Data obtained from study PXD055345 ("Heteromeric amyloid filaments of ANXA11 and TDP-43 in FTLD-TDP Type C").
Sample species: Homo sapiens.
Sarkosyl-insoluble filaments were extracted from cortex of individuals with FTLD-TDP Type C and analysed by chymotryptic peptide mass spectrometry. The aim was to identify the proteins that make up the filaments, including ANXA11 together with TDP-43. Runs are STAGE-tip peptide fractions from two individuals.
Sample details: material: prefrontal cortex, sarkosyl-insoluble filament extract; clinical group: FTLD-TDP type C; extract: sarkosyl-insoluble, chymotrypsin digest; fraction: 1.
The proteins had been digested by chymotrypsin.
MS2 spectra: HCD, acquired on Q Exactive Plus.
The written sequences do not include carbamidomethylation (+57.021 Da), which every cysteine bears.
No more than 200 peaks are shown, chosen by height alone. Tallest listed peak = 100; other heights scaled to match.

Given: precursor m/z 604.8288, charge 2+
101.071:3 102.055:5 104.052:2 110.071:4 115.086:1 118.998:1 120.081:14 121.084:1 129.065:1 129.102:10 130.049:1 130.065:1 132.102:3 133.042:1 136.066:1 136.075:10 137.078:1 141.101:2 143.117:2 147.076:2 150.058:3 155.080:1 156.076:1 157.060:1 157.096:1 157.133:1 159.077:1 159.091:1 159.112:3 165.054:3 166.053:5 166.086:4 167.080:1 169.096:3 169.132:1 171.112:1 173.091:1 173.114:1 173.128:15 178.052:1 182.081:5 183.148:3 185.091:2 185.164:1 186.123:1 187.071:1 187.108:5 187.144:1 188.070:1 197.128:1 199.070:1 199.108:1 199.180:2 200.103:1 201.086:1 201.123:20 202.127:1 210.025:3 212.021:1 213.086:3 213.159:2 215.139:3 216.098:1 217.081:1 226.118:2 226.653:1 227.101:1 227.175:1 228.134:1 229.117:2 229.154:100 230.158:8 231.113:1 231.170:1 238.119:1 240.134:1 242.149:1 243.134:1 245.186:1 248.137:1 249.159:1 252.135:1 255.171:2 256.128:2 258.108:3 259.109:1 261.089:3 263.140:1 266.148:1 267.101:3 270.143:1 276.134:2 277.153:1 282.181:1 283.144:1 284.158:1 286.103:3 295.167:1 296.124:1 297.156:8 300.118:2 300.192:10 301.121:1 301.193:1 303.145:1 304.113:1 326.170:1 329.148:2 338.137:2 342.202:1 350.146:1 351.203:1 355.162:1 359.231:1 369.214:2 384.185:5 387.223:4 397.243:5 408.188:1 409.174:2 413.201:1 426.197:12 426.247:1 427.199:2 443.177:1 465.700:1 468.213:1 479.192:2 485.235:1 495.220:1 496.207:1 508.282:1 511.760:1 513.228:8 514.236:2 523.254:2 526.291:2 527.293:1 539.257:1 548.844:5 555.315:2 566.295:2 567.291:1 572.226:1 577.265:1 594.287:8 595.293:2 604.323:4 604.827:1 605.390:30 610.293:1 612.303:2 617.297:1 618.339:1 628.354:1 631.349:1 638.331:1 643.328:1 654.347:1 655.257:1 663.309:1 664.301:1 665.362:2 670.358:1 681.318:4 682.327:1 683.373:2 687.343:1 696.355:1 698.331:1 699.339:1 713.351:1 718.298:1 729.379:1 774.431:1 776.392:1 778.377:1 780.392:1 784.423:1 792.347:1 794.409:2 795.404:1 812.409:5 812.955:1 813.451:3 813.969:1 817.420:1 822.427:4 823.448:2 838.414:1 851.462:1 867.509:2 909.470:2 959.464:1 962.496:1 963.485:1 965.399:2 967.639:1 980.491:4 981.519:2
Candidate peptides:
  SLVSPAQEPAPL (0.99)
Molecular formula: C54H89N13O18; Theoretical neutral mass: 1207.6449 Da; Error: -1.5 ppm; Intensity explained: 51%; Bonds covered: 9 of 11; Protein match: Calcium/calmodulin-dependent protein kinase type II subunit gamma (CAMK2G, Q13555); Residues: 349-360; Taxon: Homo sapiens; Specificity: one end was not made by the enzyme
Explained peaks:
- imm(Q), 101.071
- imm(E), 102.055
- y1, 132.102
- int. PA-CO, 141.101
- int. SP-CO, 157.096
- int. VS-CO, 159.112
- int. SP-H2O, 167.080
- int. PA, 169.096
- a2, 173.128
- int. SP, 185.091
- int. LV-CO, 185.164
- int. VS, 187.108
- int. EP-CO, 199.108
- int. AQ, 200.103
- b2, 201.123
- b2 isotope, 202.127
- int. LV, 213.159
- int. EP, 227.101
- y2, 229.154
- y2 isotope, 230.158
- int. SPA-H2O, 238.119
- int. SPA, 256.128
- int. QE, 258.108
- int. QE isotope, 259.109
- int. PAP, 266.148
- b3-H2O, 282.181
- int. VSP, 284.158
- int. PAQ, 297.156
- b3, 300.192
- b3 isotope, 301.193
- int. AQE, 329.148
- int. QEP, 355.162
- a4, 359.231
- b4-H2O, 369.214
- int. SPAQ, 384.185
- b4, 387.223
- y4, 397.243
- int. PAQE, 426.197
- int. PAQE isotope, 427.199
- y5-H2O, 508.282
- int. PAQEP, 523.254
- y5, 526.291
- y5 isotope, 527.293
- b6, 555.315
- int. PAQEPA, 594.287
- int. PAQEPA isotope, 595.293
- prec 2+, 604.827
- y6, 654.347
- b7-H2O, 665.362
- b7, 683.373
- a8, 784.423
- b8-H2O, 794.409
- b8, 812.409
- y8, 822.427
- b9, 909.470
- b10-H2O, 962.496
- b10-NH3, 963.485
- b10, 980.491